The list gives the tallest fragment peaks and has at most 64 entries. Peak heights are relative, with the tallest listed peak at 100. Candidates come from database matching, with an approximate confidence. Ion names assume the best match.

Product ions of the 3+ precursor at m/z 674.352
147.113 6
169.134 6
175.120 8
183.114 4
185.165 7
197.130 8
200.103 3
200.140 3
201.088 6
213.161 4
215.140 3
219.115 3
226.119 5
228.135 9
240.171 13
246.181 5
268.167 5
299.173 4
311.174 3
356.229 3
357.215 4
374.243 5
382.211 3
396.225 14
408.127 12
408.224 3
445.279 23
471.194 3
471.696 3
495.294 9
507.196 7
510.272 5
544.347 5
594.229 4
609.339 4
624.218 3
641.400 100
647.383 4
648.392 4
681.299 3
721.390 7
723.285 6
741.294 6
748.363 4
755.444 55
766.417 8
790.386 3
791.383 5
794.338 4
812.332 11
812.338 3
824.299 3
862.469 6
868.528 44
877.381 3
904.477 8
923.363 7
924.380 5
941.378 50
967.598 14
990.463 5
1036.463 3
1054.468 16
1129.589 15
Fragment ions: 147.113 -> y1 +K, 246.181 -> y2 +V, 374.243 -> y3 +Q, 445.279 -> y4 +A, 544.347 -> y5 +V, 641.400 -> y6 +P, 755.444 -> y7 +N, 868.528 -> y8 +L, 967.598 -> y9 +V, 408.127 -> b3 +M(ox)EM, 507.196 -> b4 +V, 594.229 -> b5 +S, 741.294 -> b6 +F, 812.332 -> b7 +A, 941.378 -> b8 +E, 1054.468 -> b9 +L, 356.229 -> y3-H2O, 357.215 -> y3-NH3, 723.285 -> b6-H2O, 877.381 -> b8-CH4SO, 923.363 -> b8-H2O, 990.463 -> b9-CH4SO, 169.134 -> int(PV-CO), 185.165 -> int(LV-CO), 197.130 -> int(PV), 200.103 -> int(AQ), 200.140 -> int(LN-CO), 201.088 -> int(AE), 213.161 -> int(LV), 219.115 -> int(FA), 228.135 -> int(LN), 268.167 -> int(PVA), 299.173 -> int(VAQ), 311.174 -> int(NPV), 382.211 -> int(NPVA), 396.225 -> int(PVAQ), 495.294 -> int(PVAQV)
Rank 1: M(ox)EMVSFAELVLNPVAQVK (likely); MEM(ox)VSFAELVLNPVAQVK (unlikely)
Localization is not certain.

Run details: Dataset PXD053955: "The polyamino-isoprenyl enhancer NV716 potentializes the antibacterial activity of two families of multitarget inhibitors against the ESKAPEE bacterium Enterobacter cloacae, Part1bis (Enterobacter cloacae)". The sample derives from Enterobacter cloacae. Conditions of this sample: strain: ATCC 23355; material: cell lysate; extract: streptavidin enrichment of click-labelled proteins. Digest: trypsin. The spectra were recorded on Q Exactive Plus. The peak lists were processed by MaxQuant, which moves fragments of known charge to their 1+ m/z.